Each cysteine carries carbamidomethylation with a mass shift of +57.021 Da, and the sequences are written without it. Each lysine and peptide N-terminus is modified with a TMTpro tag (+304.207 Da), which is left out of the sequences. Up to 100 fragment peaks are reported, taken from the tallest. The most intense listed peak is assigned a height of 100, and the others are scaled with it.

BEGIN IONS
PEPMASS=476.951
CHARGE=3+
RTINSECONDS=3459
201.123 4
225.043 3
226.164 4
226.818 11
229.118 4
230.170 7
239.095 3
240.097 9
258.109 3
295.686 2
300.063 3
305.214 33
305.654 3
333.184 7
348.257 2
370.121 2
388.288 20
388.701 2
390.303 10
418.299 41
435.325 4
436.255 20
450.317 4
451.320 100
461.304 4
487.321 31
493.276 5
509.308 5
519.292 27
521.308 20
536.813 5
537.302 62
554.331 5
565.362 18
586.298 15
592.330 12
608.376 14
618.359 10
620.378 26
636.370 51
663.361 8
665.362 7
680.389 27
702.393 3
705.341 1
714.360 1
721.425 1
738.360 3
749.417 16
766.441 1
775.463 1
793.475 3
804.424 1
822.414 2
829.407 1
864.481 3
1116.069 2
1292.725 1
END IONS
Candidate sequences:
1) MTVIDNK (firm)
PTMs: only the fixed ones
Theoretical neutral mass: 1427.8303 Da
Bond coverage: 6 of 6
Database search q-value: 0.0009
Protein: GTP cyclohydrolase 1 (folE, Q6MK87)
Species: Bdellovibrio bacteriovorus
Precursor neutral mass: 1427.831 Da
Fragment matches:
201.123  internal TV
226.164  y1++
229.118  internal ID
305.214  cleaved tag
436.255  b1
451.320  y1
509.308  a2
519.292  b2-H2O
537.302  b2
565.362  y2
608.376  a3
618.359  b3-H2O
636.370  b3
663.361  y3-NH3
680.389  y3
775.463  y4-H2O
793.475  y4
864.481  b5

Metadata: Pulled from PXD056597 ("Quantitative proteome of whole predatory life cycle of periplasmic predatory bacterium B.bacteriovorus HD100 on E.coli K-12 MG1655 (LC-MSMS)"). Species: Bdellovibrio bacteriovorus HD100. Experimental condition: strain: HD100 and K-12 MG1655; material: cell pellet; genotype: wild type; medium: Ca/HEPES buffer. For digestion, trypsin was used. Instrument | Orbitrap Fusion Lumos.